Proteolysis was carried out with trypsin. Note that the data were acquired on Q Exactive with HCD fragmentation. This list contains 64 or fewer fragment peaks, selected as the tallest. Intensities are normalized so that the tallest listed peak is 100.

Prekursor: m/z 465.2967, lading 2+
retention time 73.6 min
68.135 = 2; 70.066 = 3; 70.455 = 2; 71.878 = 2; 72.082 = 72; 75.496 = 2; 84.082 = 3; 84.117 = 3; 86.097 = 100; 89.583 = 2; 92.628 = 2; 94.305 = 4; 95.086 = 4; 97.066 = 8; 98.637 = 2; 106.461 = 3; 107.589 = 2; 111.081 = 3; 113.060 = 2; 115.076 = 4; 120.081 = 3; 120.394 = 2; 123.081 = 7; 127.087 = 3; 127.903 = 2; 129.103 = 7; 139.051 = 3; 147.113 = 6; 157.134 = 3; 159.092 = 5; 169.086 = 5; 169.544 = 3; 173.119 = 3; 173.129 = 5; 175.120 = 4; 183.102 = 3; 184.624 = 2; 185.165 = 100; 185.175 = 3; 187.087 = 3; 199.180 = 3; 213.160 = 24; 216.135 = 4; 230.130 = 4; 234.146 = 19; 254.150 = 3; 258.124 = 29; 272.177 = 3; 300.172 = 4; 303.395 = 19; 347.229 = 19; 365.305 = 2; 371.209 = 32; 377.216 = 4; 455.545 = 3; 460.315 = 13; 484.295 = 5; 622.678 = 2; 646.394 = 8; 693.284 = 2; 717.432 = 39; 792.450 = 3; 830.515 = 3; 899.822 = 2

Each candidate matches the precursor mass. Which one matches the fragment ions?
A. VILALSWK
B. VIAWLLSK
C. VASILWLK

Answer: B
Matched b and y ions per candidate: 4 for A, 8 for B and 2 for C.

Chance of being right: 0.99
Fragment annotation:
86.097 → imm. L/I
185.165 → a(2)
72.082 → imm. V
717.432 → y(6)
371.209 → internal IAW
258.124 → internal AW
213.160 → b(2)
347.229 → y(3)
234.146 → y(2)
460.315 → y(4)
646.394 → y(5)
129.103 → y(1)-18
147.113 → y(1)
159.092 → imm. W
484.295 → internal IAWL
300.172 → internal WL
230.130 → internal AW-28
216.135 → y(2)-18
84.082 → imm. K-17
830.515 → y(7)
272.177 → internal WL-28